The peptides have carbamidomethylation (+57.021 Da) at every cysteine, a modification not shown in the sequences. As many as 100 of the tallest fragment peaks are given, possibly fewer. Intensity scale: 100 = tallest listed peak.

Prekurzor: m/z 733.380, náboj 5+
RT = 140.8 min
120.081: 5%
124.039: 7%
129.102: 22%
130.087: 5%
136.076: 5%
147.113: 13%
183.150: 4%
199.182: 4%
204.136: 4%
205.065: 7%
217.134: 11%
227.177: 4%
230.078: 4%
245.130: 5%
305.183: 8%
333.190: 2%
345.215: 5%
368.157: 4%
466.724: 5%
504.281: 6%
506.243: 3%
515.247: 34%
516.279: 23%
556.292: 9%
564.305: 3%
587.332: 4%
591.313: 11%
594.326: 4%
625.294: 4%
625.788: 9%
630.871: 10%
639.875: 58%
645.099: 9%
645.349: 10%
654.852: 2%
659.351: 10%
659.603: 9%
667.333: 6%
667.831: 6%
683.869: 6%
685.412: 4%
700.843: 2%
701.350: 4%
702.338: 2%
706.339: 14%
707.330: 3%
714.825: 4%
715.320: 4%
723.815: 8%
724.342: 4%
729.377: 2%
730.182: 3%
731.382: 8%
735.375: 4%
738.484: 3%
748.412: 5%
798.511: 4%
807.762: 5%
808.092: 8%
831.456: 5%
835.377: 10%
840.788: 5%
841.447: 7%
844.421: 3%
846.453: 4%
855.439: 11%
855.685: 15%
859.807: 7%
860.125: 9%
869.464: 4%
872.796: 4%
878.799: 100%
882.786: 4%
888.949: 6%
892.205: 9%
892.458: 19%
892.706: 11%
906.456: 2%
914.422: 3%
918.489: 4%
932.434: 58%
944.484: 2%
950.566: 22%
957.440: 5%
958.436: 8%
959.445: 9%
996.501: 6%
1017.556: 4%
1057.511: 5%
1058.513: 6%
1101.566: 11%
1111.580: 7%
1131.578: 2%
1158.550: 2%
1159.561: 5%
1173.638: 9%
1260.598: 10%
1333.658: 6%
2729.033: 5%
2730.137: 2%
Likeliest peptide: PFYRPLGSVNSDKPLTNPRPPSVGGPPEDSGASAAK
Estimated probability: 0.99
Monoisotopic mass: 3661.8489 Da | Bond coverage: 18 of 35 | From protein: PALM2-AKAP2 fusion protein (PALM2AKAP2, Q9Y2D5) | Protein positions: 585-620 | Species: Homo sapiens | Observed mass: 3661.864 Da | Residues whose order the peaks leave open: P1-F2, Y3-G7, N10-D12, P14-L15, T16-N17, P18-S22, G31-A35
Peak labels: 147.11: y1, 504.28: y6, 591.31: y7, 706.34: y8, 835.38: y9, 932.43: y10, 466.72: y10^2+, 515.25: y11^2+, 888.95: y19^2+, 996.50: y21^2+, 1101.57: y23^2+, 882.79: y27^3+, 245.13: b2, 831.46: b7, 918.49: b8, 1017.56: b9, 1333.66: b12, 667.33: b12^2+, 731.38: b13^2+, 807.76: b22^3+, 840.79: b23^3+, 859.81: b24^3+, 878.80: b25^3+, 129.10: y1-H2O, 130.09: y1-NH3, 914.42: y10-H2O, 506.24: y11-H2O^2+, 217.13: a2, 120.08: Imm-F, 136.08: Imm-Y, 667.83: b12^2+ M+1, 808.09: b22^3+ M+1

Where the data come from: The sample material stems from Homo sapiens. The sample: material: cell line; strain: IOSE7675. The proteins were cleaved with trypsin. The technique used to fragment the peptides was HCD.